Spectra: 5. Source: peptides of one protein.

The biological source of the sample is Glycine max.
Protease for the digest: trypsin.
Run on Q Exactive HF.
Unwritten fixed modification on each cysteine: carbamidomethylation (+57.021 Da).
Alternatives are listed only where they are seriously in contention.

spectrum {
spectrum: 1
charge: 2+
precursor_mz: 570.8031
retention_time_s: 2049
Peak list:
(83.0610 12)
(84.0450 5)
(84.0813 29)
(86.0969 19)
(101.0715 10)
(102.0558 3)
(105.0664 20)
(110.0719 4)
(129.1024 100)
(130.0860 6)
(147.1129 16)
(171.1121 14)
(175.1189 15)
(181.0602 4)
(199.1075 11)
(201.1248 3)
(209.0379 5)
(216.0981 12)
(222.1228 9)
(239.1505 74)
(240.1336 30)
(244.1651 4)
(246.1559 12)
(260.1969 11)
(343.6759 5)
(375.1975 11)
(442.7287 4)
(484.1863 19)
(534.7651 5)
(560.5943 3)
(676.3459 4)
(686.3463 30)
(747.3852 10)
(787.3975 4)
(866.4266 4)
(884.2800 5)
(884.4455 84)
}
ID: QKPTPVDEAR
Assignment confidence: 99%
What each peak is:
- E-H2O immonium, 84.0450
- K-NH3 immonium, 84.0813
- a1, 101.0715
- E immonium, 102.0558
- int PT-CO, 171.1121
- y1, 175.1189
- int PT, 199.1075
- b2-H2O, 239.1505
- b2-NH3, 240.1336
- y2, 246.1559
- y6^2, 343.6759
- y3, 375.1975
- y8^2, 442.7287
- y6, 686.3463
- y7, 787.3975
- y8-H2O, 866.4266
- y8, 884.4455

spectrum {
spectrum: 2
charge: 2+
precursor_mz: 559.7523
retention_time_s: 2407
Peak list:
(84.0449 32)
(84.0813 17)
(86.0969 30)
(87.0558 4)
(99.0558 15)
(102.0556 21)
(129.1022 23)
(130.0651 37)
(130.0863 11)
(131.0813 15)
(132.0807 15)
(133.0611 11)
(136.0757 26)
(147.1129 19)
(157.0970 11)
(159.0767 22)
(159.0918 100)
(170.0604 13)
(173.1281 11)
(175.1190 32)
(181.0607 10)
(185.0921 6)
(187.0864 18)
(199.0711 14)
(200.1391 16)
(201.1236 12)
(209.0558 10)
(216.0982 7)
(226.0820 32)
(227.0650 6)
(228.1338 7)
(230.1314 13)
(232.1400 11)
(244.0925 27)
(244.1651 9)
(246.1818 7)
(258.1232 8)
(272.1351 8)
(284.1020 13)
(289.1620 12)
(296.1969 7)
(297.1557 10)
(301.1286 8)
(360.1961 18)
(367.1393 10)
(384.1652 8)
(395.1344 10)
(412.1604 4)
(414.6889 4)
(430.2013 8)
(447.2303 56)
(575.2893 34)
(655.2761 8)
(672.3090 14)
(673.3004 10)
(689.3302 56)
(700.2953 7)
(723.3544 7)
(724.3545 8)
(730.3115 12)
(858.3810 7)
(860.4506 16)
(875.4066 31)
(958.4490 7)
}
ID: ENWNQSANR
Assignment confidence: 99%
What each peak is:
- E-H2O immonium, 84.0449
- N immonium, 87.0558
- a1, 102.0556
- int SA-CO, 131.0813
- int SA, 159.0767
- W immonium, 159.0918
- y1, 175.1190
- a2, 216.0982
- b2-H2O, 226.0820
- b2-NH3, 227.0650
- b2, 244.0925
- y2-NH3, 272.1351
- y2, 289.1620
- int NW, 301.1286
- y3, 360.1961
- b3-H2O, 412.1604
- y4-NH3, 430.2013
- y4, 447.2303
- y5, 575.2893
- y6-NH3, 672.3090
- y6, 689.3302
- y7-NH3, 858.3810
- y7, 875.4066

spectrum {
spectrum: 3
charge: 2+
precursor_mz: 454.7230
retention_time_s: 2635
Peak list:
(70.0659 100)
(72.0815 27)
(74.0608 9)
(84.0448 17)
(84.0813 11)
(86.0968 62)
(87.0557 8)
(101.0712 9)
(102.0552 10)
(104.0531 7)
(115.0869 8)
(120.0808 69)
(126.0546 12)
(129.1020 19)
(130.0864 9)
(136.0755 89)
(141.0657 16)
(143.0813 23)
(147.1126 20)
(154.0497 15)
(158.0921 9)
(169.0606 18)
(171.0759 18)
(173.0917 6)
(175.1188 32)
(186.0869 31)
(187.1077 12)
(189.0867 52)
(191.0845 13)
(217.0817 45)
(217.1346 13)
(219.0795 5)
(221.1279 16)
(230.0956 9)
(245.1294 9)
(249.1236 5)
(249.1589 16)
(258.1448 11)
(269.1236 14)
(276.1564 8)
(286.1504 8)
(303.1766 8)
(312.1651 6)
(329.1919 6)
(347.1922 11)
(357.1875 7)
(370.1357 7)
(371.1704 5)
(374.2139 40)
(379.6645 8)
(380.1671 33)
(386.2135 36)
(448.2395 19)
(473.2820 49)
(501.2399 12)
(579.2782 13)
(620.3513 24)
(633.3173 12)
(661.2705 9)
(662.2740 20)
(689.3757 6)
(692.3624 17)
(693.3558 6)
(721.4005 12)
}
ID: SELMTAEK
Assignment confidence: 99%
What each peak is:
- T immonium, 74.0608
- E-H2O immonium, 84.0448
- K-NH3 immonium, 84.0813
- L/I immonium, 86.0968
- E immonium, 102.0552
- M immonium, 104.0531
- y1-H2O, 129.1020
- y1-NH3, 130.0864
- y1, 147.1126
- a2, 189.0867
- b2, 217.0817
- y2-H2O, 258.1448
- y2, 276.1564
- y3, 347.1922
- y4, 448.2395
- y5, 579.2782
- y6, 692.3624
Likely also present: ANTFVAQR [z=2] - y1 175.1188, b2 186.0869, y2 303.1766, y3 374.2139, y4 473.2820, y5 620.3513, y6 721.4005

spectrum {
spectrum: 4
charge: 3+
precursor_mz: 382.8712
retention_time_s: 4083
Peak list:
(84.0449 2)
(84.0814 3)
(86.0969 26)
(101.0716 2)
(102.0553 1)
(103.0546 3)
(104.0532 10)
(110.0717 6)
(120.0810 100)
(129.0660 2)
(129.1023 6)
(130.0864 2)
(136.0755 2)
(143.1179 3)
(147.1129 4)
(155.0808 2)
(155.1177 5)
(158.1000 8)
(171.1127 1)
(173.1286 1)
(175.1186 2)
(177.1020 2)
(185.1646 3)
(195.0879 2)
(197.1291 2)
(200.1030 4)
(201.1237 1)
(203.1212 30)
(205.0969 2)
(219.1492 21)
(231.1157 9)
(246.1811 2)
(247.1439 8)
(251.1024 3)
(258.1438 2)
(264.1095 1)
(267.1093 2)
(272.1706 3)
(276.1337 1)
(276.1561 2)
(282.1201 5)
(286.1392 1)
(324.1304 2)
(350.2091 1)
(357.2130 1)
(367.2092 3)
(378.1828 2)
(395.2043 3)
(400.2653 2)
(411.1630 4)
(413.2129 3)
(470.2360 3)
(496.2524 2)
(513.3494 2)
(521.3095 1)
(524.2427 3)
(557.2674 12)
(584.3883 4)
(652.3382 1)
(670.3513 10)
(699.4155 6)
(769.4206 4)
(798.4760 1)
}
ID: FVMVISGHEK
Assignment confidence: 99%
What each peak is:
- E-H2O immonium, 84.0449
- K-NH3 immonium, 84.0814
- L/I immonium, 86.0969
- E immonium, 102.0553
- M immonium, 104.0532
- H immonium, 110.0717
- F immonium, 120.0810
- y1-H2O, 129.1023
- y1-NH3, 130.0864
- y1, 147.1129
- int IS-CO, 173.1286
- int GH, 195.0879
- int IS, 201.1237
- int VM-CO, 203.1212
- a2, 219.1492
- int VM, 231.1157
- b2, 247.1439
- y2-H2O, 258.1438
- int SGH-H2O, 264.1095
- int HE, 267.1093
- y2, 276.1561
- int SGH, 282.1201
- int GHE, 324.1304
- int VISG, 357.2130
- b3, 378.1828
- y3-H2O, 395.2043
- int SGHE, 411.1630
- y3, 413.2129
- y4, 470.2360
- y5, 557.2674
- y6-H2O, 652.3382
- y6, 670.3513
- y7, 769.4206
Likely also present: FGAAVDALKPR [z=3] - y1 175.1186, b2 205.0969, y2 272.1706, b3 276.1337, y3 400.2653, y4 513.3494, y5 584.3883, y6 699.4155

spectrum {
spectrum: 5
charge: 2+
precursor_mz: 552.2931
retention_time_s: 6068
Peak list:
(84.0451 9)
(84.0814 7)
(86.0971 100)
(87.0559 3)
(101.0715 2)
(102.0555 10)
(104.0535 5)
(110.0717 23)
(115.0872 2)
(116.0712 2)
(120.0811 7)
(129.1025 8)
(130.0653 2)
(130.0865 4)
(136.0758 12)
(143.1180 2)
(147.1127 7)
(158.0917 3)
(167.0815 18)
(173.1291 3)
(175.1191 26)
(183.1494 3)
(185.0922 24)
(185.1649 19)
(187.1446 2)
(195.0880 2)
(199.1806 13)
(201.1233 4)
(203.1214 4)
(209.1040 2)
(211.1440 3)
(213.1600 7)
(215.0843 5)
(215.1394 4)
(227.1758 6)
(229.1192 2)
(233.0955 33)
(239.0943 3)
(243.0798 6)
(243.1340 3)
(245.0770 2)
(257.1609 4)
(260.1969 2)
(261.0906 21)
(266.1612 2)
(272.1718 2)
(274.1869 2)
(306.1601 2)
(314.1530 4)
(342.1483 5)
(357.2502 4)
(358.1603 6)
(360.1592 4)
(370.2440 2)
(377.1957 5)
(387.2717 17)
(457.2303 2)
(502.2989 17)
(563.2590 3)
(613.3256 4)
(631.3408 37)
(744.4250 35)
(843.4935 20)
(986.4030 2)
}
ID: EMVIEDLVR
Assignment confidence: 99%
What each peak is:
- E-H2O immonium, 84.0451
- L/I immonium, 86.0971
- a1, 102.0555
- M immonium, 104.0535
- y1-NH3, 158.0917
- y1, 175.1191
- int VI-CO, 185.1649
- int DL-CO, 201.1233
- int VI, 213.1600
- int IE-CO, 215.1394
- int DL, 229.1192
- a2, 233.0955
- b2-H2O, 243.0798
- int IE, 243.1340
- int ED, 245.0770
- y2-NH3, 257.1609
- b2, 261.0906
- y2, 274.1869
- b3-H2O, 342.1483
- int IED, 358.1603
- b3, 360.1592
- y3-NH3, 370.2440
- y3, 387.2717
- int VIED, 457.2303
- y4, 502.2989
- y5-H2O, 613.3256
- y5, 631.3408
- y6, 744.4250
- y7, 843.4935

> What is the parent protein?
phosphoenolpyruvate carboxylase (PEPC17, I1LCU6).

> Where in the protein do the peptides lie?
EMVIEDLVR (188-196), QKPTPVDEAR (210-219), ENWNQSANR (332-340), SELMTAEK (954-961), FVMVISGHEK (962-971).

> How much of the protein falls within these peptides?
46 of 1032 residues, which is 4%.